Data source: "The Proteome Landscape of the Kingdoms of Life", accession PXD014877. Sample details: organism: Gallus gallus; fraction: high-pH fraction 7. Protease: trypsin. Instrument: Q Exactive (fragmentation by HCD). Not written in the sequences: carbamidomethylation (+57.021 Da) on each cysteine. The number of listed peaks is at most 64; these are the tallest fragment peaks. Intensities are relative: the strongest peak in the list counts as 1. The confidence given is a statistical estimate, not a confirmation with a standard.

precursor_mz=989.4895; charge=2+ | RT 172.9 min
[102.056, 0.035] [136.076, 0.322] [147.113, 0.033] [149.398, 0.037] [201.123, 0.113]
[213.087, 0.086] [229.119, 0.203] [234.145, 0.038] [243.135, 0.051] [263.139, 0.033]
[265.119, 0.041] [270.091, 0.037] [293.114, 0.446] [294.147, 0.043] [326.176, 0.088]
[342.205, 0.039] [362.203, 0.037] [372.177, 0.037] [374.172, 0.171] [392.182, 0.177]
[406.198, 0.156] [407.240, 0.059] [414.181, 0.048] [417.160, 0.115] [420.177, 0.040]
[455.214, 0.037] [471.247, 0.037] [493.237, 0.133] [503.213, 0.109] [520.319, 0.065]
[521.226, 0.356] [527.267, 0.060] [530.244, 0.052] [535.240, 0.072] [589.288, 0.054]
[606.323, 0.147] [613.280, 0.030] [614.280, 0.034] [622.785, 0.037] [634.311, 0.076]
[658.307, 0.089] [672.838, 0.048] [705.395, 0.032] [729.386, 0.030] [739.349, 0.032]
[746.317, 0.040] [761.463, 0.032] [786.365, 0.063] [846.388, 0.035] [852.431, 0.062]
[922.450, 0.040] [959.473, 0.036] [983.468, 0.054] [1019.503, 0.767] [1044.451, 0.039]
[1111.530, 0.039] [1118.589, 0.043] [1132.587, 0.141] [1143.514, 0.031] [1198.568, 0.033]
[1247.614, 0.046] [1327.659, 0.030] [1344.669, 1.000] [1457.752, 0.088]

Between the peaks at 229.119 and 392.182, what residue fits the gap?
A difference of 163.063 is observed; it matches tyrosine (Y), residue mass 163.063.

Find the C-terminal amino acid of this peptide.
Lysine, written K.

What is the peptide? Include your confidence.
EVYELPDIPGCVLMQSK [high, 99%]

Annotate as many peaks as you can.
1344.669 y12
1019.503 y9
293.114 int. YE
521.226 b4
136.076 Imm-Y
229.119 b2
392.182 b3
374.172 b3-H2O
406.198 int. YEL
606.323 y5
1132.587 y10
201.123 a2
503.213 b4-H2O
658.307 int. PGCVLM
1457.752 y13
213.087 int. PD
634.311 b5
527.267 int. PGCVL
243.135 int. EL
414.181 int. PGCV
672.838 y12²⁺
1247.614 y11
265.119 int. YE-CO
922.450 y8
234.145 y2
362.203 y3
455.214 int. ELPD
959.473 b8
846.388 b7
102.056 a1
263.139 int. VY
147.113 y1
705.395 y6
729.386 y13²⁺

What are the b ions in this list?
b2, b3, b4, b5, b7 and b8.

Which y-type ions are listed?
y1, y2, y3, y5, y6, y8, y9, y10, y11, y12 and y13.